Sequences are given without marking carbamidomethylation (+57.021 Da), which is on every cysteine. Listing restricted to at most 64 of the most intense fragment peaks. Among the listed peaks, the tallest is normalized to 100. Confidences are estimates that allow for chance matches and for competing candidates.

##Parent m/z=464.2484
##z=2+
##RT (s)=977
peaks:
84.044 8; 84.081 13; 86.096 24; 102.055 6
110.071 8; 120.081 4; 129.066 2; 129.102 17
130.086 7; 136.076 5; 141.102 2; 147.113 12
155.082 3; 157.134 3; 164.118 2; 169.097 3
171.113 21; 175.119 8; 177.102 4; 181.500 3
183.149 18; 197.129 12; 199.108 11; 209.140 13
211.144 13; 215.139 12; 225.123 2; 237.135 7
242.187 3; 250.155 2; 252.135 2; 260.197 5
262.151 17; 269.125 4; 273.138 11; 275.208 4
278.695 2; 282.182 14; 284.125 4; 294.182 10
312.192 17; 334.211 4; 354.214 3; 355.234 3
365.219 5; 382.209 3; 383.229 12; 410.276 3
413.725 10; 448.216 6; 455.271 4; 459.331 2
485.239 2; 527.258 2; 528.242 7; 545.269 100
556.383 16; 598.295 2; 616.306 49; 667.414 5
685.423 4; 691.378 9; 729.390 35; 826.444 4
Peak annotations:
545.269  y5+
616.306  y6+
729.390  y7+
86.096  imm L/I
171.113  a2+
183.149  int(PL-CO)
312.192  b3+
262.151  y2+
282.182  int(PLA)
211.144  int(PL)
383.229  b4+
199.108  b2+
273.138  y5++
294.182  b3-H2O+
413.725  y8++
175.119  y1+
84.044  imm E-H2O
528.242  y5-NH3+
448.216  y4+
102.055  imm E
365.219  b4-H2O+
826.444  y8+
284.125  int(PGE)
169.097  int(AP)
155.082  int(PG)
355.234  a4+
141.102  int(AP-CO)
598.295  y6-H2O+
527.258  y5-H2O+
Best match: TPLAPGESR - 0.99
Calculated mass: 926.4821 Da
Error: +0.1 ppm
Cleavages seen: 7 of 8

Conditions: The sample analysed here came from Lathyrus oleraceus. Pea chloroplasts were lysed, and membranes were separated on discontinuous then continuous sucrose gradients. Fractions were TCA-precipitated, gel-loaded and digested in-gel with trypsin. Peptides were run by nano-LC-MS/MS on a CSH C18 column with an Orbitrap Eclipse and searched with Mascot. Experimental condition: material: chloroplast membrane fraction; extract: sucrose gradient membrane fraction, in-gel tryptic digest. Digest: trypsin. MS/MS acquired on Orbitrap Eclipse.